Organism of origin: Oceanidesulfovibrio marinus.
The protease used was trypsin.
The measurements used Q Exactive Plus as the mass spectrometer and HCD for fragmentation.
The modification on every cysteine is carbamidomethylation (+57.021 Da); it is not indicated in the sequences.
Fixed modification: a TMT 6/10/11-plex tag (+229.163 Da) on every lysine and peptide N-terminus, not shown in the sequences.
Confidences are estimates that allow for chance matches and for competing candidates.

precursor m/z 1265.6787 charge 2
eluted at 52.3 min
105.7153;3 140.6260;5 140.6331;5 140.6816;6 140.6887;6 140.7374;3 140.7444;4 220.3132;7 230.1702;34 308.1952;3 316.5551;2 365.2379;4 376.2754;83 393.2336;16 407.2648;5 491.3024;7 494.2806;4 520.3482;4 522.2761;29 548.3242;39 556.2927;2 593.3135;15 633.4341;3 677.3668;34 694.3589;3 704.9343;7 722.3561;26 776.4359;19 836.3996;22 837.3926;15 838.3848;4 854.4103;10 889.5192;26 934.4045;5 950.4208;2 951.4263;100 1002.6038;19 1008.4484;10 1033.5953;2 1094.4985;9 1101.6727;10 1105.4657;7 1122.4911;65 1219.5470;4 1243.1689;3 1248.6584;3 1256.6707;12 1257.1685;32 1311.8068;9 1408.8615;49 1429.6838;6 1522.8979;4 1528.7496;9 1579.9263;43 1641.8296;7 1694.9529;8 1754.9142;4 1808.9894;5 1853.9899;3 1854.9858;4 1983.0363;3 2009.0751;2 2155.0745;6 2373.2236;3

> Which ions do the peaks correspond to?
376.2754 = y1, 491.3024 = y2, 548.3242 = y3, 677.3668 = y4, 776.4359 = y5, 889.5192 = y6, 1002.6038 = y7, 1101.6727 = y8, 1311.8068 = y10, 1408.8615 = y11, 704.9343 = y11 2+, 1522.8979 = y12, 1579.9263 = y13, 1694.9529 = y14, 1808.9894 = y15, 2009.0751 = y17, 393.2336 = b1, 522.2761 = b2, 593.3135 = b3, 722.3561 = b4, 836.3996 = b5, 951.4263 = b6, 1008.4484 = b7, 1122.4911 = b8, 1219.5470 = b9, 1429.6838 = b11, 1528.7496 = b12, 1641.8296 = b13, 1754.9142 = b14, 1853.9899 = b15, 1983.0363 = b16, 2155.0745 = b18, 934.4045 = b6-NH3, 1105.4657 = b8-NH3, 365.2379 = a1, 494.2806 = a2, 694.3589 = a4, 1094.4985 = a8, 1256.6707 = parent-H2O 2+, 1257.1685 = parent-NH3 2+, 308.1952 = internal-PPL, 407.2648 = internal-PPLV, 520.3482 = internal-PPLVI, 633.4341 = internal-PPLVIL, 230.1702 = tag ion, 1854.9858 = b15 isotope

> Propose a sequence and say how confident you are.
1) YEAENN[Deamidated]GNPPLVILVEGDK (99%)

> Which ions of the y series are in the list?
y1, y2, y3, y4, y5, y6, y7, y8, y10, y11, y12, y13, y14, y15 and y17.